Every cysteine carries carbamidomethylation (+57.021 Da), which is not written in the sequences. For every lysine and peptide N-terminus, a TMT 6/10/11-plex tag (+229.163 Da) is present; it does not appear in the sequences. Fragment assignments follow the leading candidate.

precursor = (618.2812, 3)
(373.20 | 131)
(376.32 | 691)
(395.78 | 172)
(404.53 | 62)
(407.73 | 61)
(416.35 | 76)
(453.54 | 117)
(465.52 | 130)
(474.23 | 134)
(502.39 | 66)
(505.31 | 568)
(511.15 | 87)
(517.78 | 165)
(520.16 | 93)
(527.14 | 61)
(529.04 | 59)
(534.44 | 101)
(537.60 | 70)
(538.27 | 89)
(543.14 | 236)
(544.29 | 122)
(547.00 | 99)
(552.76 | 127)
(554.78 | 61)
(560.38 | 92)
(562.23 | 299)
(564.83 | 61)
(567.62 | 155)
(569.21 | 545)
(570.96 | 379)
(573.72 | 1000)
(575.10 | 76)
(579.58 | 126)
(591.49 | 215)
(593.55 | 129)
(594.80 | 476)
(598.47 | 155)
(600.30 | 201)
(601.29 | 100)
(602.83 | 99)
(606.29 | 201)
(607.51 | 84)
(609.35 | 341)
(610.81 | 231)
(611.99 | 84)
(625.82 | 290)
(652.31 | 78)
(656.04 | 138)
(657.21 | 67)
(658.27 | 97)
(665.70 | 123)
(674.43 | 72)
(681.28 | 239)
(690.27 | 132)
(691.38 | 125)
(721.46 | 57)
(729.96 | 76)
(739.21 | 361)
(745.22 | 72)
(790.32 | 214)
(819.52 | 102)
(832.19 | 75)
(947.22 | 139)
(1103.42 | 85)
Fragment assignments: y1 +K at 376.32; y2 +E at 505.31; y3 +F at 652.31; y4 +S[Phospho] at 819.52; y6²⁺ +DS at 511.15; y7²⁺ +S at 554.78; y8²⁺ +S at 598.47; b2 +DA at 416.35; b4 +QN at 658.27; b5 +S at 745.22; b7²⁺ +SD at 474.23; b8²⁺ +S at 517.78; b11²⁺ +S[Phospho]FE at 739.21; y4-H3PO4 at 721.46; y6-H2O²⁺ at 502.39; y9-H3PO4²⁺ at 606.29; b6-H2O²⁺ at 407.73; b9-H3PO4 at 1103.42; b10-H3PO4²⁺ at 625.82; b11-H3PO4²⁺ at 690.27
Peptide candidates: {"DAQNSSDSS[Phospho]FEK": "highly likely"}
Molecular formula: C68[13C]8H120N17[15N]2O32P
Precursor error: -4.1 ppm
Intensity explained: 32%
Cleavages seen: 9 of 11
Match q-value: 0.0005
Measured neutral mass: 1851.822 Da

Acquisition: In terms of species, the sample is from Homo sapiens. Sample details: strain: HEK293T; material: cells; extract: phosphopeptide enrichment (Fe-NTA); fraction: 2. Enzyme used for proteolysis: trypsin. Spectra were recorded on Orbitrap Fusion Lumos using CID fragmentation. Fragment masses are of low resolution, good to about 0.5 m/z.